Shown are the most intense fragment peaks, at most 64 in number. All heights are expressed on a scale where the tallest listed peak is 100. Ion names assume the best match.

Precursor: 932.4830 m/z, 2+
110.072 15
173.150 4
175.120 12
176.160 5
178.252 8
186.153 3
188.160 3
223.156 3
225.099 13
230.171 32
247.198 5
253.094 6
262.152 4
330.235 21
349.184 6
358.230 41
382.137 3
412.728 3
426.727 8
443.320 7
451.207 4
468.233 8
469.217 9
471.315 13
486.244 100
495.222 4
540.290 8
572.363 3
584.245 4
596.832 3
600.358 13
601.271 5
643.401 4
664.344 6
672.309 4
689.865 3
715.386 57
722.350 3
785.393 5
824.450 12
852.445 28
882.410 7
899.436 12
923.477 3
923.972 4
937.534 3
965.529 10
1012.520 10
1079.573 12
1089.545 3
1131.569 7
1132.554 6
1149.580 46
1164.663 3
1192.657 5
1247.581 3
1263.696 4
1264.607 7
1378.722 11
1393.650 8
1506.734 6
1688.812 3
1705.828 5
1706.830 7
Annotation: 175.12 = y1, 262.15 = y2, 349.18 = y3, 486.24 = y4, 601.27 = y5, 672.31 = y6, 785.39 = y7, 899.44 = y8, 1012.52 = y9, 1149.58 = y10, 1264.61 = y11, 1393.65 = y12, 1506.73 = y13, 358.23 = b1, 471.32 = b2, 600.36 = b3, 715.39 = b4, 852.45 = b5, 965.53 = b6, 1079.57 = b7, 540.29 = b7++, 1192.66 = b8, 596.83 = b8++, 1263.70 = b9, 1378.72 = b10, 689.87 = b10++, 468.23 = y4-H2O, 469.22 = y4-NH3, 584.25 = y5-NH3, 882.41 = y8-NH3, 1131.57 = y10-H2O, 1132.55 = y10-NH3, 1247.58 = y11-NH3, 330.24 = a1, 443.32 = a2, 572.36 = a3, 824.45 = a5, 937.53 = a6, 1164.66 = a8, 923.48 = p-H2O++, 923.97 = p-NH3++, 225.10 = int(HS), 253.09 = int(DH), 382.14 = int(EDH), 495.22 = int(IEDH), 110.07 = immonium H, 230.17 = cleaved tag
Suggested sequence: (+229.16)-QIEDHINLADHSSR
Reliability: firm
Modified residues: a TMT 6/10/11-plex tag on the N-terminus
Elemental formula: C75[13C]4H127N24[15N]O27
Monoisotopic mass: 1862.9438 Da
Share of listed intensity explained: 89%
Backbone bonds with an ion: 13 of 13
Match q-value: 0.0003
Protein match: Methyl-accepting chemotaxis sensory transducer (Dhaf_4362, B8FVG5)
Position in protein: 203-216
Species: Desulfitobacterium hafniense
Measured neutral mass: 1862.951 Da

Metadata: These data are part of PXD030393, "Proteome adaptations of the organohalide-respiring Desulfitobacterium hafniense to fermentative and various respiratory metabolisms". Taxon: Desulfitobacterium hafniense DCB-2. Conditions of this sample: strain: DCB-2; material: cells; extract: OFF-Gel peptide fraction; fraction: 05. The proteins had been digested by trypsin. The fragmentation method was HCD, and the measurements were made on Orbitrap Fusion Lumos.